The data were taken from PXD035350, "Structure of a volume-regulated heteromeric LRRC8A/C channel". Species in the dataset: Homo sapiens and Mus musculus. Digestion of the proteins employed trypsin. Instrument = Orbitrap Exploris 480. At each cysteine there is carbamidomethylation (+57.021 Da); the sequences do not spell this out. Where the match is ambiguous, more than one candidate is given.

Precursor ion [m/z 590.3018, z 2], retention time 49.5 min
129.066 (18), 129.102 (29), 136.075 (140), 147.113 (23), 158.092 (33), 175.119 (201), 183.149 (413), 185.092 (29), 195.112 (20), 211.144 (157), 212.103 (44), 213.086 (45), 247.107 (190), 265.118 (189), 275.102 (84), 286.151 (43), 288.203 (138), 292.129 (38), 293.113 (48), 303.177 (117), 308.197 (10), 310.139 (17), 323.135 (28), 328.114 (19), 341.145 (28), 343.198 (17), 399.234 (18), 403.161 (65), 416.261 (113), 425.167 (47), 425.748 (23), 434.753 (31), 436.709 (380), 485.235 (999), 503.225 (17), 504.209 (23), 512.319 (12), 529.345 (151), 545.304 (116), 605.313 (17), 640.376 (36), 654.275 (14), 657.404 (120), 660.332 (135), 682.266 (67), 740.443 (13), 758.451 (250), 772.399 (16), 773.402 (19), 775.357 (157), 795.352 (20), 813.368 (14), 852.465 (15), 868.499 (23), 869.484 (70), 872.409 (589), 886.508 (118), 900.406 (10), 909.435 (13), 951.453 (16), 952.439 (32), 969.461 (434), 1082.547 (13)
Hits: {"PLPPDDQELR": "confident, 98%"}
Mods: none | Calculated monoisotopic mass: 1178.5932 Da | Bonds covered: 8 of 9 | Protein match: Calcium homeostasis endoplasmic reticulum protein (CHERP, Q8IWX8) | Protein's organism: Homo sapiens | Specificity: one end was not made by the enzyme
Peak assignments: 158.092 -> y1-NH3, 175.119 -> y1, 183.149 -> a2, 185.092 -> internal PD-CO, 195.112 -> internal PP, 211.144 -> b2, 213.086 -> internal PD, 288.203 -> y2, 308.197 -> b3, 310.139 -> internal PPD, 328.114 -> internal PDD, 399.234 -> y3-H2O, 425.167 -> internal PPDD, 436.709 -> y7²⁺, 485.235 -> y8²⁺, 545.304 -> y4, 660.332 -> y5, 682.266 -> internal PPDDQE, 775.357 -> y6, 872.409 -> y7, 951.453 -> y8-H2O, 952.439 -> y8-NH3, 969.461 -> y8, 1082.547 -> y9